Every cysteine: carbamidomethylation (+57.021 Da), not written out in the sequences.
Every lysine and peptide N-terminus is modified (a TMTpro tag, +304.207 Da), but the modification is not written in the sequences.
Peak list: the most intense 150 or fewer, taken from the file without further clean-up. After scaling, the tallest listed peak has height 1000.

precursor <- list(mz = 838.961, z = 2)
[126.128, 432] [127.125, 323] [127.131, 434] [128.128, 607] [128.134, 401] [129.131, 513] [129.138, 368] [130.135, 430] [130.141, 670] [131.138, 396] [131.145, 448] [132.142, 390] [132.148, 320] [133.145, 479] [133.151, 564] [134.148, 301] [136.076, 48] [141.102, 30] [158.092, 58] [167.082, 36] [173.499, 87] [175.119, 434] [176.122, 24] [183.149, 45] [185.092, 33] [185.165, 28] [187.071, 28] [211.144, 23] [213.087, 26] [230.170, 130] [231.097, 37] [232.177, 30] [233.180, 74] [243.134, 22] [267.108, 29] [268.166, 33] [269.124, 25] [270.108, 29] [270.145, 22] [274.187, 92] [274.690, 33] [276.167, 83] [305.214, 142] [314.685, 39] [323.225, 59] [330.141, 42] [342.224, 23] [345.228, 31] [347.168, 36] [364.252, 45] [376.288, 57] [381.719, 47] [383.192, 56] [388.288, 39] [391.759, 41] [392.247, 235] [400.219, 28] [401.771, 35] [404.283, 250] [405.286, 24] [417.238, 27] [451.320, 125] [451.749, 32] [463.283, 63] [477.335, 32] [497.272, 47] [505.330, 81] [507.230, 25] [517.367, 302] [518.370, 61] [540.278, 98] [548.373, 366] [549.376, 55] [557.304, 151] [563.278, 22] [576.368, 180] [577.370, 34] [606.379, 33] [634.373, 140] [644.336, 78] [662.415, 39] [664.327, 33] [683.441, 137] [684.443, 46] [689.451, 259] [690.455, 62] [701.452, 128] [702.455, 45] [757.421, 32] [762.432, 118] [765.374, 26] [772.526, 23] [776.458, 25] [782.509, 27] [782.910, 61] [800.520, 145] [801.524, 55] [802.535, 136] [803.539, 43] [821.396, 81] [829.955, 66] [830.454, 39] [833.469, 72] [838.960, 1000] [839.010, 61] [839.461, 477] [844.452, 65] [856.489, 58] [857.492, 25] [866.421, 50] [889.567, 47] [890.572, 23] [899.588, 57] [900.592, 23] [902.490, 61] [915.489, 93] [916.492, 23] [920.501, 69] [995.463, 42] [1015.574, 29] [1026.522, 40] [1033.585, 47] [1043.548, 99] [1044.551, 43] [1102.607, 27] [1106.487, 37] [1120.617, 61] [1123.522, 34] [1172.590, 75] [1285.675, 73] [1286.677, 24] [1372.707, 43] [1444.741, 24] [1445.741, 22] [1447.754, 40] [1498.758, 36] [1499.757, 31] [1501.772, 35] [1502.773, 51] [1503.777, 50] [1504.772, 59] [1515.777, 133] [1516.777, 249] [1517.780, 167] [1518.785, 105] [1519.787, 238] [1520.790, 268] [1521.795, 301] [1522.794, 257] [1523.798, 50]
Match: SLEQASLSPLGDR
Match confidence: 99%
Molecular formula: C65[13C]7H122N18[15N]2O25 | Matched intensity: 62% | Bond coverage: 10 of 12 | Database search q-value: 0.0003
Matched peaks: reporter ion = 126.128 | reporter ion = 127.125 | reporter ion = 127.131 | reporter ion = 128.128 | reporter ion = 128.134 | reporter ion = 129.131 | reporter ion = 129.138 | reporter ion = 130.135 | reporter ion = 130.141 | reporter ion = 131.138 | reporter ion = 131.145 | reporter ion = 132.142 | reporter ion = 132.148 | reporter ion = 133.145 | reporter ion = 133.151 | reporter ion = 134.148 | y1-17 = 158.092 | y1 = 175.119 | y1+i = 176.122 | internal-PLG = 268.166 | tag ion = 305.214 | y3-17 = 330.141 | y3 = 347.168 | a1 = 364.252 | internal-PLGD = 383.192 | b1 = 392.247 | internal-QASL = 400.219 | a2 = 477.335 | b2 = 505.330 | y5-17 = 540.278 | y5 = 557.304 | a3 = 606.379 | b3 = 634.373 | y6 = 644.336 | y7 = 757.421 | b4 = 762.432 | precursor-18(2+) = 829.955 | precursor-18(2+)+i = 830.454 | b5 = 833.469 | precursor(2+) = 838.960 | precursor(2+)+i = 839.461 | y8 = 844.452 | b6-18 = 902.490 | y9 = 915.489 | y9+i = 916.492 | b6 = 920.501 | b7-18 = 1015.574 | y10-17 = 1026.522 | b7 = 1033.585 | y10 = 1043.548 | y10+i = 1044.551 | b8-18 = 1102.607 | b8 = 1120.617 | y11 = 1172.590 | y12 = 1285.675 | y12+i = 1286.677

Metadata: The analysed material came from Rattus norvegicus. Recorded for this sample: material: whole brain. Proteins were cut into peptides with trypsin. MS instrument: Orbitrap Fusion | fragmentation: HCD.